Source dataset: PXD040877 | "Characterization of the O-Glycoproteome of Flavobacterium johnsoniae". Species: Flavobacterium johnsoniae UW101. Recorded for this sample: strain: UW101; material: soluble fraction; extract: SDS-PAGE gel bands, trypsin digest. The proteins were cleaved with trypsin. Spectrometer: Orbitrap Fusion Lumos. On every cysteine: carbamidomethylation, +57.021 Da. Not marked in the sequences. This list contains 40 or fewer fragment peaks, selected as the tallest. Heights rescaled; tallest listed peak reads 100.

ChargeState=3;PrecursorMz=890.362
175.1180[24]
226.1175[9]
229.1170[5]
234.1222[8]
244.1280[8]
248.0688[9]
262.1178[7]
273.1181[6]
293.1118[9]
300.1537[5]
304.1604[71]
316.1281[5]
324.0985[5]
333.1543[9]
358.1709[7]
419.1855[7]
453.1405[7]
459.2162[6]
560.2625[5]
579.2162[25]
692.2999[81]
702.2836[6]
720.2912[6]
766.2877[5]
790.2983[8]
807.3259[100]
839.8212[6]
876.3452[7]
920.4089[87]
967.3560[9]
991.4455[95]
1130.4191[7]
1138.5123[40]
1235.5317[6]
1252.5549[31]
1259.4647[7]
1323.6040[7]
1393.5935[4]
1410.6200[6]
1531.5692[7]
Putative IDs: {"DKNTTCSCYESANFAIDLCDER": "99%"}
Molecular formula: C107H165N31O43S3
Theoretical neutral mass: 2668.0840 Da
Share of listed intensity explained: 98%
Cleavages seen: 19 of 21
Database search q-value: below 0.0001
Protein: Uncharacterized protein (Fjoh_5040, A5F9T6)
Species: Flavobacterium johnsoniae
Ion assignments: 807.3259 is b7; 991.4455 is y8; 920.4089 is y7; 692.2999 is y5; 304.1604 is y2; 1138.5123 is y9; 1252.5549 is y10; 579.2162 is y4; 175.1180 is y1; 333.1543 is internal-ANF; 967.3560 is b8; 293.1118 is internal-YE; 248.0688 is internal-CS; 226.1175 is b2-H2O; 234.1222 is internal-NF-CO; 244.1280 is b2; 790.2983 is b7-NH3; 1130.4191 is b9; 358.1709 is b3; 1259.4647 is b10; 262.1178 is internal-NF; 1531.5692 is b13; 1323.6040 is y11; 453.1405 is internal-CYE; 419.1855 is y3; 839.8212 is b14^2; 720.2912 is b6; 702.2836 is b6-H2O; 273.1181 is internal-SAN; 1235.5317 is y10-NH3; 1410.6200 is y12; 459.2162 is b4; 766.2877 is b13^2; 560.2625 is b5; 229.1170 is internal-ID; 324.0985 is internal-CY; 300.1537 is internal-AID; 1393.5935 is y12-NH3